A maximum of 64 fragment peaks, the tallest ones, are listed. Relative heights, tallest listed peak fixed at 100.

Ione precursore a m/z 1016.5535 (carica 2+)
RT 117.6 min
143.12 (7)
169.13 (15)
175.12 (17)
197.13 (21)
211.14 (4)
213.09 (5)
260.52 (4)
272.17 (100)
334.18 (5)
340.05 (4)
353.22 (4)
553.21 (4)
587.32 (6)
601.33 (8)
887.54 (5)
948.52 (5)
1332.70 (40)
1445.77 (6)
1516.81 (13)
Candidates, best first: {"VPVGYALPNLTMYILDPR": 0.90}
Elemental formula: C95H150N22O25S; Precursor error: +3.0 ppm; Bonds covered: 7 of 17; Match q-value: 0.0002; Protein's organism: Myxococcus xanthus; Observed mass: 2031.092 Da
Fragment annotation:
- 169.13: a2
- 175.12: y1
- 197.13: b2
- 211.14: internal LP
- 213.09: internal DP
- 272.17: y2
- 353.22: b4
- 587.32: b6
- 601.33: internal PVGYAL
- 1332.70: y11
- 1445.77: y12
- 1516.81: y13

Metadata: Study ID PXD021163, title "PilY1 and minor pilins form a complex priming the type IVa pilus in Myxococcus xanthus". Organism(s): Myxococcus xanthus DK 1622. Sample details: strain: DK1622 derivative. Proteolysis: trypsin. Acquisition instrument: Q Exactive.